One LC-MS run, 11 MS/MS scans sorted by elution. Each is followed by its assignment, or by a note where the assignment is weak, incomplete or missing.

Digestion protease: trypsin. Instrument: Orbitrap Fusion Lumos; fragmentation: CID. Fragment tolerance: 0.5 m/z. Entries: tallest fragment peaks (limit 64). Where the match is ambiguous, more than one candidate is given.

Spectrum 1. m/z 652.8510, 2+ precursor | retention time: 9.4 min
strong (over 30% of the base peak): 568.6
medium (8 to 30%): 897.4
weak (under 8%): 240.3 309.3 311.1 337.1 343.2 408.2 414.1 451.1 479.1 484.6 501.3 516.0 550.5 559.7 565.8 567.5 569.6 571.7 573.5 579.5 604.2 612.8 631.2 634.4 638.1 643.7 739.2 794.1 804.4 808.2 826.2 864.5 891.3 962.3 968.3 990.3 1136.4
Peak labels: y3 +PVK = 343.2, y4 +A = 414.1, y5 +S = 501.3, y6 +H = 638.1, y7 +T = 739.2, y8 +S = 826.2, y9 +A = 897.4, y10 +A = 968.3, y10(2+) = 484.6, y12 +PA = 1136.4, y12(2+) = 568.6, y13(2+) +A = 604.2, b6 = 479.1, b9 +STH = 804.4, b10 +S = 891.3, b11 +A = 962.3, y12-H2O(2+) = 559.7, precursor-H2O(2+) = 643.7
Sequence: PAPAAASTHSAPVK [very strong, 99%]

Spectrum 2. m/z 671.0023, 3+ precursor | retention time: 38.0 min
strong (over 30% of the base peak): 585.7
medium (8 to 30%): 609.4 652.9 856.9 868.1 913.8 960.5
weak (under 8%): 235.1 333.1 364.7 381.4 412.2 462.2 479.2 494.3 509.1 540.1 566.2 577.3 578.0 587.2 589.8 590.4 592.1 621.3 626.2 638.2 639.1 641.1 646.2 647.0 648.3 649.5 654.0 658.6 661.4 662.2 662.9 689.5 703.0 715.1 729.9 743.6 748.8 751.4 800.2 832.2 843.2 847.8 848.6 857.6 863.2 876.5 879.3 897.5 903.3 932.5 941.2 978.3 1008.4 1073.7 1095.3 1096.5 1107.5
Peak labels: y9(2+) = 578.0, y12(2+) +GHH = 743.6, y14(2+) +NI = 856.9, y15(2+) +I = 913.8, y15(3+) = 609.4, b4 = 412.2, b15(2+) = 868.1, b16(2+) +E = 932.5
Sequence: ALINIGHHYQESLEEEK picked at isotope +1 [very strong, 99%]

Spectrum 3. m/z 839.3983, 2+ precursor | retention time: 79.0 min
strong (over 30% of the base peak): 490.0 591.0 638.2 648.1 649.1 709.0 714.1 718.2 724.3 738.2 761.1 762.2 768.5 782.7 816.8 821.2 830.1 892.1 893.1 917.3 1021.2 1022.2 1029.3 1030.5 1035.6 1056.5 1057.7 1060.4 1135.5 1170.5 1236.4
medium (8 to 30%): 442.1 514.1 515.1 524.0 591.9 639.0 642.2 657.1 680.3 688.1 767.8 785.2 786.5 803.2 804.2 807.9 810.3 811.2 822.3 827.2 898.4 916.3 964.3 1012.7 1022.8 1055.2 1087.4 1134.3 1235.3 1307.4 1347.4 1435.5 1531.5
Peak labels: y3 +C[Nethylmaleimide]DK = 490.0, y4 +T = 591.0, y5 +G = 648.1, y6 +L = 761.1, y7 +M = 892.1, y8 +E = 1021.2, y9 +L = 1134.3, y10 +T = 1235.3, b4 = 442.1, b7 +TLE = 785.2, b8 +M = 916.3, b9 +L = 1029.3, b6-H2O = 638.2, a5 = 515.1, y6 13C = 762.2
Sequence: LEQATLEMLGTC[Nethylmaleimide]DK picked at isotope +1 [very strong, 99%]

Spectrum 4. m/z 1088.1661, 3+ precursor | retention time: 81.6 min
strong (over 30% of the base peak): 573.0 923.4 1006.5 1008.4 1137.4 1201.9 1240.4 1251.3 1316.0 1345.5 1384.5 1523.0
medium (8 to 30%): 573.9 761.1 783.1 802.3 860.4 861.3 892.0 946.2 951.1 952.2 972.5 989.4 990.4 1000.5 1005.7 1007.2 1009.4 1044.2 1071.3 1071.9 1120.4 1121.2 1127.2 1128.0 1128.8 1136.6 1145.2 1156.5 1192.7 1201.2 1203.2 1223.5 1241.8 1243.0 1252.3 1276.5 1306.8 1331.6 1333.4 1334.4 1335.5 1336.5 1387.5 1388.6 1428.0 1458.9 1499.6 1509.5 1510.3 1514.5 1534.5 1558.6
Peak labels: y5 = 573.0, y7 +PI = 783.1, y9 +PA = 951.1, y10 +G = 1008.4, y11 +H = 1145.2, y20(2+) = 1071.9, y21(2+) +M = 1137.4, y22(2+) +E = 1201.9, y24(2+) +EV = 1316.0, y25(2+) +H = 1384.5, y25(3+) = 923.4, y26(2+) +S = 1428.0, y27(2+) +Y = 1509.5, b6 = 761.1, b19(2+) = 1128.0, b20(2+) +G = 1156.5, b22(2+) +PA = 1240.4, b24(2+) +PI = 1345.5, b26(2+) +PE = 1458.9, b27(2+) +E = 1523.0, b28(2+) +A = 1558.6, b24-H2O(2+) = 1336.5, y19(2+) or y27(3+) = 1006.5, b10 or y23(2+) = 1251.3, y5 13C = 573.9, y10 13C = 1009.4
Sequence: MIYSHEVEMMC[Nethylmaleimide]PVAQGAN[Deamidated]HGPAPIPEEAK [moderate, 80%]; MIYSHEVEMMC[Nethylmaleimide]PVAQ[Deamidated]GANHGPAPIPEEAK [very weak, 5%]

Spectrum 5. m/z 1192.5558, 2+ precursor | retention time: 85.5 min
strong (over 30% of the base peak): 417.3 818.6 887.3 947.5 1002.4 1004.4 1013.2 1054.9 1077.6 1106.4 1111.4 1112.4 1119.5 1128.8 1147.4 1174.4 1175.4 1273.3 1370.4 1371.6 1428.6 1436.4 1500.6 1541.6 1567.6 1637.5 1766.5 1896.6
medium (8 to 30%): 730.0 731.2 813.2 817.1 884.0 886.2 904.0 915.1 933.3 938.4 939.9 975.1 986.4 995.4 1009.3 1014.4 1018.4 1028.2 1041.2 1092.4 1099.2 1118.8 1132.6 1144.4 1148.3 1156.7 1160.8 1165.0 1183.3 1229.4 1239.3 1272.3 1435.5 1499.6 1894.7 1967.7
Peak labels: y4 = 417.3, y8 = 817.1, y10 +YM = 1111.4, y12 +MQ[Deamidated] = 1371.6, y13 +E = 1500.6, y14 +H = 1637.5, y15 +E = 1766.5, y16 +Q = 1894.7, y17(2+) +I = 1004.4, y19(2+) +GF = 1106.4, b9 = 1013.2, b10 +M = 1144.4, b11 +Q[Deamidated] = 1273.3, b12 +Y = 1436.4, b13 +M = 1567.6, b16 +SEL = 1896.6, b17 +A = 1967.7, b20(2+) +AQA = 1119.5, b9-H2O = 995.4, b7-NH3 or y7 = 730.0, b8 or y15(2+) = 884.0, precursor-H2O(2+) = 1183.3, b9 13C = 1014.4
Sequence: ATGFIQEHEMQ[Deamidated]YMSELAAQAK [moderate, 70%]; ATGFIQEHEMQYMSELAAQ[Deamidated]AK [very weak, 10%]; ATGFIQEHEMQYMSELAAQAK picked at isotope +1 [very weak, 5%]
Either deamidation, or the instrument picked a heavier isotope.

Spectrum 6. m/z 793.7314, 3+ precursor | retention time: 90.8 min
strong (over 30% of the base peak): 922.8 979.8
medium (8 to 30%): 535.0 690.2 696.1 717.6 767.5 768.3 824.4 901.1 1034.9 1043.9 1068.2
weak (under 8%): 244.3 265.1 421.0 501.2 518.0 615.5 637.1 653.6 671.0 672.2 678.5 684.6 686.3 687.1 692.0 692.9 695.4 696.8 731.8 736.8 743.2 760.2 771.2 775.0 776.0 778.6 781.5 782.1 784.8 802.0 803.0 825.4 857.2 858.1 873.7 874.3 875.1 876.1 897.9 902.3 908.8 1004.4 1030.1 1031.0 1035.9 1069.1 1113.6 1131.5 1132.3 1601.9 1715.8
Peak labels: y12(2+) = 717.6, y13(2+) +T = 768.3, y14(2+) +L = 824.4, y16(2+) +PV = 922.8, y17(2+) +N = 979.8, y18(2+) +Q = 1043.9, y18(3+) = 696.1, b3 +YEQ = 421.0, b4 +N = 535.0, b14(2+) = 802.0, b18(2+) = 1068.2, y18-H2O(3+) = 690.2, b4-NH3 = 518.0, a2 = 265.1, y18-NH3(2+) or y18-H2O(2+) = 1034.9
Sequence: YEQNPVLTPFDGLQNFRDPK picked at isotope +1 [strong, 90%]

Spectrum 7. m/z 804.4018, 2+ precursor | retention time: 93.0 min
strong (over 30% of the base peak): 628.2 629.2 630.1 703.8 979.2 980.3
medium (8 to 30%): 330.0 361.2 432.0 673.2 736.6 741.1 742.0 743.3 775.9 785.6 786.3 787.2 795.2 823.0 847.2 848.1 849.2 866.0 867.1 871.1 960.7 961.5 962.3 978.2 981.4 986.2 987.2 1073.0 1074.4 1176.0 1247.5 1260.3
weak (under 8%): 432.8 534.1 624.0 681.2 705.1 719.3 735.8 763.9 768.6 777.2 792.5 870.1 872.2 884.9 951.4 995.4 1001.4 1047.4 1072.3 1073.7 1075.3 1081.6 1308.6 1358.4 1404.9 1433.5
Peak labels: y3 +GER = 361.2, y4 +A = 432.0, y6 +PV = 628.2, y7 +I = 741.1, y10 +SDE = 1072.3, y12(2+) +FW = 703.8, b4 = 534.1, b8 = 978.2, b3-H2O = 330.0, b7-H2O = 847.2, a9 = 1047.4, b7-H2O 13C = 848.1
Sequence: LSFWSDEIPVAGER picked at isotope +2 [very strong, 99%]

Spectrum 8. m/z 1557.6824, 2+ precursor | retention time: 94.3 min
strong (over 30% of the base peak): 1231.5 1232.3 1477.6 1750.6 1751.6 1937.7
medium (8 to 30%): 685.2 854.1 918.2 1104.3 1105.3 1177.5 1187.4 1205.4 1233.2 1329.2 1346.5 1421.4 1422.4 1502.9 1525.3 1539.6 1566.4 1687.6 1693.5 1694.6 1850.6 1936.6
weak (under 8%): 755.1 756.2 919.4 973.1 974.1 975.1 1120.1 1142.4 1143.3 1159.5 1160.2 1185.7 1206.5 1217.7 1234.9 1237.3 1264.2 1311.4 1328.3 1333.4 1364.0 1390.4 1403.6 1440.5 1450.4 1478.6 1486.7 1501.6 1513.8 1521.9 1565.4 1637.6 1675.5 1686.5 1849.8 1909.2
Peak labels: y6 = 755.1, y7 +Y = 918.2, y8 +W = 1104.3, y9 +T = 1205.4, y11 +SE = 1421.4, y13 +GS = 1565.4, y15 +GA = 1693.5, y16 +G = 1750.6, y17 +V = 1849.8, y18 +S = 1936.6, b6 = 685.2, b11 = 1177.5, b15 = 1477.6, y9-H2O = 1187.4, b11-H2O = 1159.5, b11-NH3 = 1160.2, b13-NH3 = 1346.5, a19 = 1751.6, y7 13C = 919.4, y9 13C = 1206.5, y11 13C = 1422.4, b15 13C = 1478.6, y18 13C = 1937.7
Sequence: DVENNIANSGYSVGGAGSSETWYM[Oxidation]TAFNR picked at isotope +1 [very strong, 98%]

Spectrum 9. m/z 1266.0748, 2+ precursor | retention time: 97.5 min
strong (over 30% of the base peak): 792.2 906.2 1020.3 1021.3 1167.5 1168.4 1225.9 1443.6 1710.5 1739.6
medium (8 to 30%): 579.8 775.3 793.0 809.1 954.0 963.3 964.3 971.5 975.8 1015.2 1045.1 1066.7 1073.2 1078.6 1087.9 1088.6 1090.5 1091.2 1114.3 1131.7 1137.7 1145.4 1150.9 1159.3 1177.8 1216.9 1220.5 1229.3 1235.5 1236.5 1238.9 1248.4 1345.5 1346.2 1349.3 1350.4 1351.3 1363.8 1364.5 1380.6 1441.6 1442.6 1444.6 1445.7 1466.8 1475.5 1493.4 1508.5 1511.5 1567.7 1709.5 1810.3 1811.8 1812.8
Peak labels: y6 = 792.2, y7 +N = 906.2, y8 +G = 963.3, y9 +G = 1020.3, y10 +F = 1167.5, y6-NH3 = 775.3, b13-H2O = 1345.5, b14-NH3 = 1493.4, y9 13C = 1021.3, y10 13C = 1168.4
Sequence: TTSDMADVSDQLVFGGNPDYIER picked at isotope +1 [weak, 50%]; TTSDMADVSDQLVFGGN[Deamidated]PDYIER [very weak, 35%]
Either deamidation, or the instrument picked a heavier isotope.

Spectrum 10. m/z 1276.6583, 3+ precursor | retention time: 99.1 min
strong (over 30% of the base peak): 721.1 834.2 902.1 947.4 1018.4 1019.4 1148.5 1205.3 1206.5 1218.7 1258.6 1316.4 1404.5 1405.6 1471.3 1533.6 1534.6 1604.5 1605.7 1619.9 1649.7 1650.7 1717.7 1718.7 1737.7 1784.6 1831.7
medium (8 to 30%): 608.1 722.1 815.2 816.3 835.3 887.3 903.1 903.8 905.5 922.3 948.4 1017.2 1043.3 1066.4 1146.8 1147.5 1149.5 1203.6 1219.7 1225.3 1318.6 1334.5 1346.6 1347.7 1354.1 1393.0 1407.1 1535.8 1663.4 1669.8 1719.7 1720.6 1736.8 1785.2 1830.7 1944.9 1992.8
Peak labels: y14 = 1534.6, y15 +A = 1605.7, y16 +L = 1718.7, y19(2+) +AED = 1017.2, y25(2+) = 1407.1, y32(2+) = 1784.6, b12 = 1258.6, b18 = 1992.8, b21(2+) +DLA = 1146.8, b30(2+) = 1619.9, b31(2+) +V = 1669.8, y11-NH3 = 1203.6, y14 13C = 1535.8, y16 13C = 1719.7
Sequence: AGETVEVKVTFPENYQAEDLAGKEALFVTTVNEVK picked at isotope +2 [weak, 55%]

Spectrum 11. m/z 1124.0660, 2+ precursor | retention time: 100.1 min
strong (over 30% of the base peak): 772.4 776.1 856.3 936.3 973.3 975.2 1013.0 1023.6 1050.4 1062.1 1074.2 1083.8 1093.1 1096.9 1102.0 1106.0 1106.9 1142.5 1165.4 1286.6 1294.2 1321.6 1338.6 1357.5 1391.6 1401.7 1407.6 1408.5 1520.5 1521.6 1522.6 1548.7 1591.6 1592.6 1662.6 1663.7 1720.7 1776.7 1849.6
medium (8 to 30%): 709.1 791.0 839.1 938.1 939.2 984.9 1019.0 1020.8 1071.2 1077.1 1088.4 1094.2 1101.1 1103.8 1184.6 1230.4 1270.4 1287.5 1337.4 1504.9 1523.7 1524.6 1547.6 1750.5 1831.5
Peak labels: y6 = 772.4, y10 = 1142.5, y12 +GS = 1286.6, y14 +FN = 1547.6, y15 +D = 1662.6, y17(2+) +VL = 938.1, y12 13C = 1287.5
Sequence: TAQAVLDFNGSGLSIMEISHR picked at isotope +1 [moderate, 65%]; TAQAVLDFN[Deamidated]GSGLSIMEISHR [very weak, 15%]
Either deamidation, or the instrument picked a heavier isotope.